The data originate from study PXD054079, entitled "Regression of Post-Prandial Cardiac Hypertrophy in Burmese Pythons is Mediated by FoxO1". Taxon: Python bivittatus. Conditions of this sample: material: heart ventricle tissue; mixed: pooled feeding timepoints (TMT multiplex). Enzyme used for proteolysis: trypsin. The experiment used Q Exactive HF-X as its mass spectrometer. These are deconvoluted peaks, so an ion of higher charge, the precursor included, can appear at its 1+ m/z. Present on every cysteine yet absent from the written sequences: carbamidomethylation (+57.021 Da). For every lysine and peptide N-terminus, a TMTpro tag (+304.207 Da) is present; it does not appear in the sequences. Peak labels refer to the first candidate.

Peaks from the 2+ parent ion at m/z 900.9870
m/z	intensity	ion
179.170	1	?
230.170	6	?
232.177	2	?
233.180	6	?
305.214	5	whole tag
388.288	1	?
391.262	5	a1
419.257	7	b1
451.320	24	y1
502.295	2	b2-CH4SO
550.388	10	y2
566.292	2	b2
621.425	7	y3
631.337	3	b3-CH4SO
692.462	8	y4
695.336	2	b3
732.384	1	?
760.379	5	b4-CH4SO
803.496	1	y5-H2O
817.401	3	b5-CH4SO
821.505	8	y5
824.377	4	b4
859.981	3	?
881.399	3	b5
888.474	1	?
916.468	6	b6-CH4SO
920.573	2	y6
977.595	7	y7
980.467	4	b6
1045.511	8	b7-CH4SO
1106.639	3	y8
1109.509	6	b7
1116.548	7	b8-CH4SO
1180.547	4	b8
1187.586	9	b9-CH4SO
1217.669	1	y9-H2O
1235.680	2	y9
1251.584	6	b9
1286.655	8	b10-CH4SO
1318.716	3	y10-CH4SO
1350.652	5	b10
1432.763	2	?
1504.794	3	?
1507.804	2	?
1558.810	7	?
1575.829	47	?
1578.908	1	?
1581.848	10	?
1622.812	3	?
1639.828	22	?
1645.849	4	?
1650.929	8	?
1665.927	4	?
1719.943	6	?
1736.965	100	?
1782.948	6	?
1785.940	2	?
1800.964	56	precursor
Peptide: NM(+15.99)EEGVEAAVK
Confidence: 99%
Modifications: oxidation on M2 | Calculated monoisotopic mass: 1799.9584 Da | Backbone bonds with an ion: 10 of 10 | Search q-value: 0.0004 | Source protein: Protein phosphatase 1 regulatory subunit 14A (LOC103054821, A0A9F2WB76) | Position in protein: 140-150 | Precursor neutral mass: 1799.959 Da | Order taken from the database: none